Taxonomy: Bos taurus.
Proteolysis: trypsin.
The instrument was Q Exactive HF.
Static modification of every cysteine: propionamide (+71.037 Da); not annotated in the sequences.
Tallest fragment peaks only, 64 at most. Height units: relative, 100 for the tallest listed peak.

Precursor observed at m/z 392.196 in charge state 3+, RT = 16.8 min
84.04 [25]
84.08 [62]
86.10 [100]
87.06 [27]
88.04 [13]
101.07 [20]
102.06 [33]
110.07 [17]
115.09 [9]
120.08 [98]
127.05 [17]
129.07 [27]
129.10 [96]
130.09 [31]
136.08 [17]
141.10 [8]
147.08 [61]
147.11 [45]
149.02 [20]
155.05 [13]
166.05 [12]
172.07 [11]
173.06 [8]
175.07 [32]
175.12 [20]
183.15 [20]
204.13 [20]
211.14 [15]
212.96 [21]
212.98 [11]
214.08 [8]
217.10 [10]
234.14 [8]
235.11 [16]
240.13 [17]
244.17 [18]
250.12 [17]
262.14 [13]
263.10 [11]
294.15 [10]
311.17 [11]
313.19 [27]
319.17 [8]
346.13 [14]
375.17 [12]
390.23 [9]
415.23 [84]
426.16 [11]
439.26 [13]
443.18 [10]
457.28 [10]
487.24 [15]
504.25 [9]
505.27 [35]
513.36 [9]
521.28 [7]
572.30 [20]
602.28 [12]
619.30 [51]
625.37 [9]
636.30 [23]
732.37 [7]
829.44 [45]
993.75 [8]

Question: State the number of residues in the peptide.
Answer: Its length is 11 residues.

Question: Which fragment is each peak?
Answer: 86.10 is immonium L/I | 129.10 is y1-H2O | 415.23 is y7++ | 84.08 is immonium K-NH3 | 147.08 is a2 | 619.30 is y5 | 147.11 is y1 | 829.44 is y7 | 505.27 is y4 | 175.07 is b2 | 130.09 is y1-NH3 | 87.06 is immonium N | 487.24 is y4-H2O | 346.13 is b4 | 262.14 is y2 | 88.04 is immonium D | 602.28 is y5-NH3 | 426.16 is b5-NH3 | 443.18 is b5 | 390.23 is y3 | 214.08 is b3-H2O

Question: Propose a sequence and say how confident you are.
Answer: SSGNPLNDKDK (prob. 99%)

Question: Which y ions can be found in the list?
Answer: y1, y2, y3, y4, y5 and y7.

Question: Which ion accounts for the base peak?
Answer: m/z 86.10 represents immonium L/I, namely the immonium ion of leucine or isoleucine.